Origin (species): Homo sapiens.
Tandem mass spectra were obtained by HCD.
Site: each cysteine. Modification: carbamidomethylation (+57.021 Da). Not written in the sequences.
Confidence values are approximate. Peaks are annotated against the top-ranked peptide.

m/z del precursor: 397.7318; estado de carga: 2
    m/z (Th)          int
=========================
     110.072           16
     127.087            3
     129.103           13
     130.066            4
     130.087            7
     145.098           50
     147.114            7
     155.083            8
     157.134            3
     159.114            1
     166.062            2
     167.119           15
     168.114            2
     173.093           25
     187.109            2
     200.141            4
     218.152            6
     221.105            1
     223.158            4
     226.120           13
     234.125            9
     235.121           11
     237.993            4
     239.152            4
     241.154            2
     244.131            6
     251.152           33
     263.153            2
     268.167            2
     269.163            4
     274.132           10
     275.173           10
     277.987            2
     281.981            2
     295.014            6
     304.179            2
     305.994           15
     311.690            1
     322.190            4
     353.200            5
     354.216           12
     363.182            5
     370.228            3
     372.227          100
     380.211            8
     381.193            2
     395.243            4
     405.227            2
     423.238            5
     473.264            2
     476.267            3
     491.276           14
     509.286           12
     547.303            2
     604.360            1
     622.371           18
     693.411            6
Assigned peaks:
- 110.07: imm. H
- 129.10: y_1-H2O
- 130.09: y_1-NH3
- 145.10: a_2
- 147.11: y_1
- 155.08: b_2-H2O
- 173.09: b_2
- 200.14: y_2-H2O
- 218.15: y_2
- 223.16: int LH-CO
- 226.12: int PGA
- 235.12: int HP
- 251.15: int LH
- 268.17: b_3-H2O
- 275.17: y_3
- 311.69: y_6++
- 322.19: int ALH
- 354.22: y_4-H2O
- 363.18: int HPGA
- 372.23: y_4
- 395.24: a_4
- 405.23: b_4-H2O
- 423.24: b_4
- 509.29: y_5
- 622.37: y_6
- 693.41: y_7
First choice: TALHPGAK (confidence 0.99)
Mods: none | Molecular formula: C35H59N11O10 | Theoretical neutral mass: 793.4446 Da | Source protein: UL16-binding protein 1 (ULBP1, Q9BZM6) | Organism: Homo sapiens | Measured neutral mass: 793.449 Da | Order taken from the database: none